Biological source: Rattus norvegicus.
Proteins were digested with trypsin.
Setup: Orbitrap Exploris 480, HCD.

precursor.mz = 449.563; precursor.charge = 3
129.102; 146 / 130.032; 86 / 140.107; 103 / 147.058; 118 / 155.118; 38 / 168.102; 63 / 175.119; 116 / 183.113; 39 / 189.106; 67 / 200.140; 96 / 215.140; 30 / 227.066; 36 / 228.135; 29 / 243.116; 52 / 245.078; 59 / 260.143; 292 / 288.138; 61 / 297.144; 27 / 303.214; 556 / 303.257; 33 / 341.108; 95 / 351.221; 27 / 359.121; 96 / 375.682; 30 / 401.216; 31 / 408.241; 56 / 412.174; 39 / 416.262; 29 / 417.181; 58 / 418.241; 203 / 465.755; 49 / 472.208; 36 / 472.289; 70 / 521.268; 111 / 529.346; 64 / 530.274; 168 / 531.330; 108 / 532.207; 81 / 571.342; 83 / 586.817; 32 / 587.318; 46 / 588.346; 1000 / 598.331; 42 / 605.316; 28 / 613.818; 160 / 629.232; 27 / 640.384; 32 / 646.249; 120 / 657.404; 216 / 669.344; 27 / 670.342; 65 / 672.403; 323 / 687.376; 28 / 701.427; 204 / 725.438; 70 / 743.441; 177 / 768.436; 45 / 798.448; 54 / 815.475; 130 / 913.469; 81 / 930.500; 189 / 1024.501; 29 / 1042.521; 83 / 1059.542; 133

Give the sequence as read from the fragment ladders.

The precursor is at m/z 449.563, its charge is 3+, and its neutral mass is 1345.667 Da.

With water plus a proton (19.018) as the starting point, the y ladder from the C-terminus reads:
y1 175.119: +156.101 = R
y2 303.214: +128.095 = K
y3 418.241: +115.027 = D
y4 531.330: +113.089 = L/I
y5 588.346: +57.016 = G
y6 701.427: +113.081 = L/I
y7 815.475: +114.048 = N
y8 930.500: +115.025 = D
y9 1059.542: +129.042 = E
What is left from the last y ion to MH+: 287.13 = tentatively M + R, or T + W, order unknown

For the b series, read from the N-terminus and start from a proton (1.007):
b2 288.138: +287.131 = tentatively M + R, or T + W, order unknown
b3 417.181: +129.043 = E
b4 532.207: +115.026 = D
b5 646.249: +114.042 = N

Putting the steps together: [287.131 Da]EDNLGLDKR. This is not a full sequence. I and L are not distinguished.

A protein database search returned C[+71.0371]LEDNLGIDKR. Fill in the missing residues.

287.131 = C[+71.0371]L (calculated 287.130)
The whole peptide comes to 1345.666 Da, against 1345.667 measured.

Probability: 0.90
Peak labels: 588.346: y(5), 303.214: y(2), 260.143: a(2), 701.427: y(6), 418.241: y(3), 930.500: y(8), 530.274: y(9)^2, 1059.542: y(9), 815.475: y(7), 646.249: b(5), 147.058: a(1), 175.119: y(1), 521.268: y(9)-H2O^2, 531.330: y(4), 359.121: internal EDN, 200.140: internal NL-CO, 341.108: internal EDN-H2O, 1042.521: y(9)-NH3, 913.469: y(8)-NH3, 532.207: b(4), 288.138: b(2), 245.078: internal ED, 417.181: b(3), 408.241: y(7)^2, 798.448: y(7)-NH3, 465.755: y(8)^2, 587.318: y(10)^2 isotope, 472.208: internal LEDN, 227.066: internal ED-H2O, 586.817: y(10)^2, 401.216: y(3)-NH3, 228.135: internal NL, 351.221: y(6)^2